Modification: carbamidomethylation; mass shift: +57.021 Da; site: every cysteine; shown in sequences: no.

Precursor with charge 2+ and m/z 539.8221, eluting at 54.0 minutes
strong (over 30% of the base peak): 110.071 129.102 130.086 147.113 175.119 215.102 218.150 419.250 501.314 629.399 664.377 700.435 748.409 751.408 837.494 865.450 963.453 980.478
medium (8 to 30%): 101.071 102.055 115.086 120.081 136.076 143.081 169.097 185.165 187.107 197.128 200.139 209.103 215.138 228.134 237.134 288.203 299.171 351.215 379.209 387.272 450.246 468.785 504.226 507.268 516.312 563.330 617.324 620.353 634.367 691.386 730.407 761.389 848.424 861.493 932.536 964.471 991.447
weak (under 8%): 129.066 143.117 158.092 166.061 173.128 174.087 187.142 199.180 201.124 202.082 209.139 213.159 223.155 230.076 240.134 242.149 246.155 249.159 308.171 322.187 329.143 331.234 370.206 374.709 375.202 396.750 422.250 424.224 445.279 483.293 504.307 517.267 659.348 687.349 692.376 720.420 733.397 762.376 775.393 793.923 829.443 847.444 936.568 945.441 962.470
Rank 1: AAVHAIANLAK
Confidence in the match: secure
Molecular formula: C48H83N15O13
Labelled peaks: 110.071 [imm(H)], 115.086 [a2+], 129.102 [y1-H2O+], 130.086 [y1-NH3+], 143.081 [b2+], 147.113 [y1+], 200.139 [y2-H2O+], 201.124 [y2-NH3+], 209.103 [HA internal], 209.139 [VH-CO internal], 218.150 [y2+], 228.134 [NL internal], 237.134 [VH internal], 242.149 [b3+], 299.171 [IAN internal], 308.171 [AVH internal], 322.187 [HAI internal], 331.234 [y3+], 351.215 [a4+], 370.206 [AIAN internal], 374.709 [b8++], 379.209 [b4+], 419.250 [y8++], 422.250 [a5+], 445.279 [y4+], 450.246 [b5+], 468.785 [y9++], 504.307 [y10++], 516.312 [y5+], 563.330 [b6+], 629.399 [y6+], 634.367 [b7+], 700.435 [y7+], 748.409 [b8+], 837.494 [y8+], 861.493 [b9+], 932.536 [b10+], 936.568 [y9+]

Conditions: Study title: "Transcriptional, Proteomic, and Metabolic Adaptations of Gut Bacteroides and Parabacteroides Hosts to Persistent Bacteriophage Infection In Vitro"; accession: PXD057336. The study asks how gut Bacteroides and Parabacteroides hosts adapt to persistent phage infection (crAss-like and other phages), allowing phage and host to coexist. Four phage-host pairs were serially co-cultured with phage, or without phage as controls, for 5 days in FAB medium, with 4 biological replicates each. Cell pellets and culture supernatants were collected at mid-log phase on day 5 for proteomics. Proteolysis was carried out with trypsin. Which instrument and fragmentation? Orbitrap Exploris 480 and HCD.